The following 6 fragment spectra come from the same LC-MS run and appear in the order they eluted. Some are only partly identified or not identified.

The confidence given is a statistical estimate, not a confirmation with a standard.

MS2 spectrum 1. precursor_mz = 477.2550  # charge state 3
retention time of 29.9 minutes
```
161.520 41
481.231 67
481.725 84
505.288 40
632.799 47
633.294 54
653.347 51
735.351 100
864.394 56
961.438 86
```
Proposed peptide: AKGLVPEDDTKEK
Estimated probability: 90%
Other contenders: none found
PTMs: none
Peak assignments: 735.351 -> y(6); 864.394 -> y(7); 961.438 -> y(8); 481.231 -> y(8) 2+

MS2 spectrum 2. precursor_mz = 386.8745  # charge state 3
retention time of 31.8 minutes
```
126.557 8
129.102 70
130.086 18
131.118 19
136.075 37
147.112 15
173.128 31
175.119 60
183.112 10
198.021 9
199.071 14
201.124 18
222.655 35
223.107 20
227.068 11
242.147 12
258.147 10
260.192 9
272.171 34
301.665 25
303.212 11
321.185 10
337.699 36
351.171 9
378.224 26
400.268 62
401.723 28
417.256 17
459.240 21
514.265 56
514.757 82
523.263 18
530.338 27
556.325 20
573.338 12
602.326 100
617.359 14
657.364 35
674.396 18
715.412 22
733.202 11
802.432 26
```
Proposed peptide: IQDSLSDKPR
Estimated probability: 99%
Other contenders: none found
PTMs: none
Peak assignments: 175.119 -> y(1); 272.171 -> y(2); 400.268 -> y(3); 258.147 -> y(4) 2+; 602.326 -> y(5); 301.665 -> y(5) 2+; 715.412 -> y(6); 802.432 -> y(7); 401.723 -> y(7) 2+; 459.240 -> y(8) 2+; 523.263 -> y(9) 2+; 242.147 -> b(2); 514.265 -> y(9)-H2O 2+; 514.757 -> y(9)-NH3 2+; 173.128 -> int SL-CO; 183.112 -> int SL-H2O; 201.124 -> int SL

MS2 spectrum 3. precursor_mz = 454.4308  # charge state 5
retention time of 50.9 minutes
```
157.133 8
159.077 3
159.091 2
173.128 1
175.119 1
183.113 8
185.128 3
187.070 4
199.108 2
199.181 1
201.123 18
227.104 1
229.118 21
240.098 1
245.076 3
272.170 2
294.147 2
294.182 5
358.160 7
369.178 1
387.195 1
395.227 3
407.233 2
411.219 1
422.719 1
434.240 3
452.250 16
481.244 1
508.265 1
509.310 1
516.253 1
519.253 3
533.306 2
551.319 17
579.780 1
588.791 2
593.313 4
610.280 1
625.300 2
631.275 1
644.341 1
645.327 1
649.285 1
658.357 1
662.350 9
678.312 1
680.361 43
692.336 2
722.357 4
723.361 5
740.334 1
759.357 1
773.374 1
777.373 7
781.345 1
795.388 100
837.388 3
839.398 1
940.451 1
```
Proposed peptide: EVEHAKIPEPTPTVDSHEPR
Estimated probability: 90%
Other contenders: none found
PTMs: none
Peak assignments: 175.119 -> y(1); 272.170 -> y(2); 625.300 -> y(5); 740.334 -> y(6); 839.398 -> y(7); 940.451 -> y(8); 519.253 -> y(9) 2+; 229.118 -> b(2); 358.160 -> b(3); 411.219 -> b(11) 3+; 722.357 -> y(13)-H2O 2+; 508.265 -> b(9)-H2O 2+; 201.123 -> a(2)

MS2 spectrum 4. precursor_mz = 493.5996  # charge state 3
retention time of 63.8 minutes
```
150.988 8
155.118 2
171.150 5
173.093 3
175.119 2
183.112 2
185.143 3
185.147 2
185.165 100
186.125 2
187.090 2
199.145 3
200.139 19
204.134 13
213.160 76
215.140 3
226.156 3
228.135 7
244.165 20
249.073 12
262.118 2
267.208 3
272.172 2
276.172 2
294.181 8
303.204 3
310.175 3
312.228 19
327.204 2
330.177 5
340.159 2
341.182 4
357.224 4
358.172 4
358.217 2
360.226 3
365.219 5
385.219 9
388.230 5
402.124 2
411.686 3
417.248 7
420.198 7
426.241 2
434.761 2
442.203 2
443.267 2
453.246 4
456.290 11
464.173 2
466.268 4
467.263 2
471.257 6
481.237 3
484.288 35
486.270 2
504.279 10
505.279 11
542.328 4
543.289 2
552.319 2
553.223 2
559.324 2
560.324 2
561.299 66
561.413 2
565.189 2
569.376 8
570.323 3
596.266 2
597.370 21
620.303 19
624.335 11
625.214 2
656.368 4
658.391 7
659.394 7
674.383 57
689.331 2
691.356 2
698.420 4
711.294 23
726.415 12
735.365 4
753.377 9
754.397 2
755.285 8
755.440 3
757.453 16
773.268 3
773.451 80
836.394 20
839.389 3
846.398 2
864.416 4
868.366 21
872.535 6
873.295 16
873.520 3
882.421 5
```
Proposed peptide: REVVLEEGTTAFK
Estimated probability: 90%
Other contenders: none found
PTMs: none
Peak assignments: 294.181 -> y(2); 365.219 -> y(3); 183.112 -> y(3) 2+; 466.268 -> y(4); 624.335 -> y(6); 753.377 -> y(7); 882.421 -> y(8); 385.219 -> b(3); 484.288 -> b(4); 597.370 -> b(5); 726.415 -> b(6); 276.172 -> y(2)-H2O; 735.365 -> y(7)-H2O; 864.416 -> y(8)-H2O; 467.263 -> b(4)-NH3; 357.224 -> a(3); 456.290 -> a(4); 569.376 -> a(5); 698.420 -> a(6)
Probably co-isolated: LVVLGSGGVGK (2+), giving 204.134 -> y(2); 213.160 -> b(2); 303.204 -> y(3); 312.228 -> b(3); 360.226 -> y(4); 417.248 -> y(5); 504.279 -> y(6); 561.299 -> y(7); 674.383 -> y(8); 773.451 -> y(9)

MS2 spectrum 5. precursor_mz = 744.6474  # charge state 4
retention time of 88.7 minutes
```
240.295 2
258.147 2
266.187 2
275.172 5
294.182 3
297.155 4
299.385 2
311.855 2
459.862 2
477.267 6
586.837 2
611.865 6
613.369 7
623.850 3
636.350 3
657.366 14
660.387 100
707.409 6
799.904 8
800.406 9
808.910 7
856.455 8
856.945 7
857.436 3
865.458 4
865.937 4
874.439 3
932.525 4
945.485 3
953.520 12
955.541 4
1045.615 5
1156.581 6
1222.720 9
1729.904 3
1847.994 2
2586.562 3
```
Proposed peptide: DTAPARPLHLQAEESLPPVPAQPGQLSR
Estimated probability: 60%
Other contenders: none found
Peak assignments: 657.366 -> y(6); 856.455 -> y(8); 953.520 -> y(9); 477.267 -> y(9) 2+; 623.850 -> y(12) 2+; 636.350 -> b(12) 2+; 808.910 -> b(15) 2+; 1729.904 -> b(16); 865.458 -> b(16) 2+; 799.904 -> b(15)-H2O 2+; 800.406 -> b(15)-NH3 2+; 856.945 -> b(16)-NH3 2+; 294.182 -> int PPV; 297.155 -> int PAQ; 660.387 -> int PLHLQA

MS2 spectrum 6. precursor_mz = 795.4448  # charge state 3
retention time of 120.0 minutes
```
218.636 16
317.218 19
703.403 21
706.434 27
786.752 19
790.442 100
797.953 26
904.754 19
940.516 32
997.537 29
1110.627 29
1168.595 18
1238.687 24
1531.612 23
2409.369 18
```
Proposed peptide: IRAEELLDGIQDKIPTFQGLK
Estimated probability: 90%
Other contenders: none found
PTMs: none
Peak assignments: 317.218 -> y(3); 790.442 -> y(7); 940.516 -> b(8); 997.537 -> b(9); 1110.627 -> b(10); 1238.687 -> b(11); 797.953 -> b(14) 2+

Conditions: The sample was prepared from Mus musculus. The protease here was trypsin. Setup: Orbitrap Exploris 480, HCD.